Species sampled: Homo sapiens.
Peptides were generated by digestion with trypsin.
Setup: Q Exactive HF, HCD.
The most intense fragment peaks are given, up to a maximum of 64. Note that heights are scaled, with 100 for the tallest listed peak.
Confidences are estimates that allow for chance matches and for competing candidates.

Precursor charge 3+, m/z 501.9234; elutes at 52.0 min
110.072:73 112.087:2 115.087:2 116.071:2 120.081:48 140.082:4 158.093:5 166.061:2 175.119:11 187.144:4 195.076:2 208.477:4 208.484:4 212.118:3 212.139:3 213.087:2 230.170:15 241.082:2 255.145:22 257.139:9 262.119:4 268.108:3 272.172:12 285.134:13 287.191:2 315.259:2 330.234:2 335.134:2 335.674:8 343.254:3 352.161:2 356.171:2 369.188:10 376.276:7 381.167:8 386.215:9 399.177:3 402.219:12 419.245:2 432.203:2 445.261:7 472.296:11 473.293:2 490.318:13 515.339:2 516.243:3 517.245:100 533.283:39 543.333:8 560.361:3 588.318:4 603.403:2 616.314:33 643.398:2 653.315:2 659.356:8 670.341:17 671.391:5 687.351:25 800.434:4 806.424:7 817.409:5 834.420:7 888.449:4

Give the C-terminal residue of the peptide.
Arginine, written R.

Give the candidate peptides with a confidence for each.
[TMT6plex]-GN[Deamidated]DVAFHFNPR
Match confidence: 99%

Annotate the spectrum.
110.072: imm. H
112.087: imm. R-NH3
120.081: imm. F
158.093: y1-NH3+
175.119: y1+
230.170: cleaved tag
255.145: y2-NH3+
257.139: FH-CO internal
262.119: FN internal
272.172: y2+
285.134: FH internal
287.191: b1+
335.674: y5++
356.171: AFH internal
369.188: y3-NH3+
386.215: y3+
399.177: HFN internal
402.219: b2+
432.203: FHF internal
517.245: b3+
533.283: y4+
588.318: a4+
616.314: b4+
653.315: y5-NH3+
659.356: a5+
670.341: y5+
687.351: b5+
806.424: a6+
817.409: y6+
834.420: b6+
888.449: y7+

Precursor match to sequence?
Error +1.0 ppm vs. calculated m/z 501.9229.

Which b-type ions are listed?
b1, b2, b3, b4, b5 and b6.

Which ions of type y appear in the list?
y1, y2, y3, y4, y5, y6 and y7.

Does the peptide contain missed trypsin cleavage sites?
No, none.